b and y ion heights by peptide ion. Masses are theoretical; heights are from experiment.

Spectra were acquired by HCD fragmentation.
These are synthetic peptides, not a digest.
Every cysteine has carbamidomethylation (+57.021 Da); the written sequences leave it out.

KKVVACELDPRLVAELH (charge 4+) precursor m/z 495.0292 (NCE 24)
129.102(0.01) [b2(2+)]
156.077(0.05) [y1]
257.197(0.01) [b2]
269.161(0.02) [y2]
343.705(0.01) [b6(2+)]
356.266(0.01) [b3]
408.226(0.02) [b7(2+)]
455.334(0.02) [b4]
464.768(0.01) [b8(2+)]
467.777(1.00) [y8(2+)]
484.582(0.01) [y12(3+)]
522.281(0.51) [b9(2+)]
525.291(0.01) [y9(2+)]
526.371(0.01) [b5]
581.833(0.02) [y10(2+)]
617.005(0.01) [y16(3+)]
646.354(0.03) [y11(2+)]
686.402(0.01) [b6]
726.369(0.01) [y12(2+)]
761.888(0.01) [y13(2+)]
790.453(0.01) [b14(2+)]
815.444(0.01) [b7]
854.974(0.01) [b15(2+)]
934.547(0.01) [y8]

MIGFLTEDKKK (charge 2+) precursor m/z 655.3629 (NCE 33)
147.113(0.13) [y1]
245.132(0.42) [b2]
275.208(0.12) [y2]
302.153(0.34) [b3]
403.303(0.24) [y3]
431.256(0.06) [y7(2+)]
449.222(0.09) [b4]
504.790(0.06) [y8(2+)]
518.330(0.13) [y4]
533.301(0.28) [y9(2+)]
562.306(0.02) [b5]
589.843(0.13) [y10(2+)]
647.372(0.17) [y5]
748.420(0.46) [y6]
792.396(0.02) [b7]
861.504(0.39) [y7]
907.423(0.01) [b8]
1008.572(0.11) [y8]
1035.518(0.01) [b9]
1065.594(1.00) [y9]
1163.613(0.03) [b10]
1178.678(0.08) [y10]

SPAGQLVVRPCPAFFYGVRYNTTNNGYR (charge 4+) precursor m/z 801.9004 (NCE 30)
175.119(0.31) [y1]
185.092(1.00) [b2]
256.129(0.53) [b3]
313.151(0.23) [b4]
441.209(0.19) [b5]
554.293(0.23) [b6]
707.845(0.16) [y12(2+)]
789.376(0.11) [y13(2+)]
818.390(0.21) [y20(3+)]
851.413(0.39) [y21(3+)]
862.911(0.16) [y14(2+)]
884.436(0.65) [y22(3+)]
922.131(0.60) [y23(3+)]
936.445(0.23) [y15(2+)]
956.473(0.13) [b26(3+)]
964.817(0.29) [y24(3+)]
983.824(0.84) [y25(3+)]
1007.503(1.00) [y26(3+)]
1020.490(0.23) [y17(2+)]
1102.491(0.19) [y9]

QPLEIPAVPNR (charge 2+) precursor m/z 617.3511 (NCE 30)
175.119(0.03) [y1]
226.119(0.01) [b2]
289.162(0.01) [y2]
327.190(0.07) [y6(2+)]
339.203(0.02) [b3]
383.732(0.01) [y7(2+)]
386.215(0.16) [y3]
468.245(0.02) [b4]
485.283(0.02) [y4]
553.322(0.01) [y10(2+)]
556.320(0.03) [y5]
581.329(0.02) [b5]
653.373(1.00) [y6]
766.457(0.11) [y7]
895.500(0.05) [y8]
1008.584(0.10) [y9]

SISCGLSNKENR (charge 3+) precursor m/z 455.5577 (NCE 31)
175.119(0.04) [y1]
201.123(0.13) [b2]
273.653(0.01) [y4(2+)]
288.155(0.01) [b3]
289.162(0.12) [y2]
330.675(0.01) [y5(2+)]
374.191(0.04) [y6(2+)]
418.204(0.07) [y3]
430.733(0.03) [y7(2+)]
459.244(0.18) [y8(2+)]
505.208(0.01) [b5]
539.259(0.20) [y9(2+)]
546.299(0.06) [y4]
582.775(1.00) [y10(2+)]
639.317(0.01) [y11(2+)]
660.342(0.08) [y5]
747.374(0.26) [y6]
860.458(0.05) [y7]
917.480(0.23) [y8]
1077.511(0.01) [y9]

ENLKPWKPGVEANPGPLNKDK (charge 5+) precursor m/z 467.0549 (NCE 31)
147.113(0.13) [y1]
243.140(0.02) [b4(2+)]
244.093(0.03) [b2]
262.140(0.06) [y2]
290.168(0.33) [y8(3+)]
357.177(0.02) [b3]
357.711(0.20) [y6(2+)]
386.222(0.14) [y7(2+)]
390.235(0.05) [y3]
434.748(1.00) [y8(2+)]
479.256(0.03) [y14(3+)]
491.769(0.04) [y9(2+)]
504.278(0.12) [y4]
527.288(0.02) [y10(2+)]
582.325(0.05) [b5]
591.809(0.02) [y11(2+)]
616.332(0.03) [y17(3+)]
617.362(0.11) [y5]
675.364(0.05) [b12(2+)]
714.414(0.21) [y6]
718.381(0.02) [y14(2+)]
732.386(0.05) [b13(2+)]
768.404(0.02) [b6]
771.436(0.17) [y7]
868.489(0.07) [y8]

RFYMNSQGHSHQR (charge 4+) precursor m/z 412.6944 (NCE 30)
175.119(0.32) [y1]
220.622(0.07) [y3(2+)]
303.178(0.24) [y2]
304.177(0.41) [b2]
332.667(0.13) [y5(2+)]
361.178(0.26) [y6(2+)]
440.236(0.42) [y3]
467.240(1.00) [b3]
468.723(0.32) [y8(2+)]
525.745(0.17) [y9(2+)]
527.268(0.46) [y4]
598.281(0.29) [b4]
664.327(0.10) [y5]
712.324(0.13) [b5]
721.349(0.19) [y6]
799.356(0.05) [b6]

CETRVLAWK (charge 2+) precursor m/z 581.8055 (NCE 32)
147.113(1.00) [y1]
290.081(0.07) [b2]
333.192(0.30) [y2]
380.195(0.12) [b6(2+)]
404.229(0.11) [y3]
415.713(0.08) [b7(2+)]
437.269(0.07) [y7(2+)]
508.753(0.07) [b8(2+)]
547.229(0.06) [b4]
646.298(0.09) [b5]
759.382(0.23) [b6]
830.419(0.92) [b7]
873.531(0.14) [y7]
1002.573(0.04) [y8]
1016.498(0.39) [b8]

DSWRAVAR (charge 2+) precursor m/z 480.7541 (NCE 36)
175.119(0.37) [y1]
203.066(0.03) [b2]
246.156(0.08) [y2]
273.127(0.01) [b4(2+)]
286.685(0.02) [y5(2+)]
308.646(0.01) [b5(2+)]
345.224(0.10) [y3]
379.725(0.06) [y6(2+)]
389.146(0.01) [b3]
416.262(0.44) [y4]
423.241(1.00) [y7(2+)]
545.247(0.07) [b4]
616.284(0.09) [b5]
715.352(0.12) [b6]
786.389(0.13) [b7]

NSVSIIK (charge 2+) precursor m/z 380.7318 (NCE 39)
147.113(1.00) [y1]
202.082(0.13) [b2]
260.197(0.93) [y2]
301.151(0.04) [b3]
373.281(0.12) [y3]
460.313(0.54) [y4]
559.381(0.06) [y5]
646.413(0.03) [y6]

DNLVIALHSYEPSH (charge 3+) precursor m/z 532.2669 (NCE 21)
156.077(0.06) [y1]
230.077(0.36) [b2]
235.106(0.01) [y4(2+)]
340.162(0.03) [y3]
343.161(0.23) [b3]
428.683(0.03) [y7(2+)]
442.230(0.08) [b4]
485.225(0.04) [y8(2+)]
520.743(0.18) [y9(2+)]
555.314(0.01) [b5]
577.285(1.00) [y10(2+)]
626.820(0.70) [y11(2+)]
683.362(0.34) [y12(2+)]
719.299(0.02) [y6]
856.358(0.01) [y7]

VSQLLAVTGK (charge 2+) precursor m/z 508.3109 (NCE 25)
187.108(0.40) [b2]
204.134(0.12) [y2]
294.689(0.03) [y6(2+)]
305.182(0.36) [y3]
315.166(0.29) [b3]
351.231(0.01) [y7(2+)]
404.250(0.26) [y4]
415.261(0.35) [y8(2+)]
428.250(0.21) [b4]
458.777(0.25) [y9(2+)]
475.287(0.64) [y5]
541.334(0.09) [b5]
588.372(0.95) [y6]
612.372(0.08) [b6]
701.456(1.00) [y7]
711.440(0.03) [b7]
812.488(0.14) [b8]
829.514(0.56) [y8]
916.546(0.60) [y9]

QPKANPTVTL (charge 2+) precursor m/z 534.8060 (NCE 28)
132.102(0.14) [y1]
233.150(1.00) [y2]
332.218(0.04) [y3]
369.201(0.08) [b7(2+)]
418.735(0.04) [b8(2+)]
469.259(0.04) [b9(2+)]
530.318(0.05) [y5]
539.294(0.02) [b5]
737.394(0.08) [b7]
836.462(0.22) [b8]
937.510(0.03) [b9]
940.546(0.01) [y9]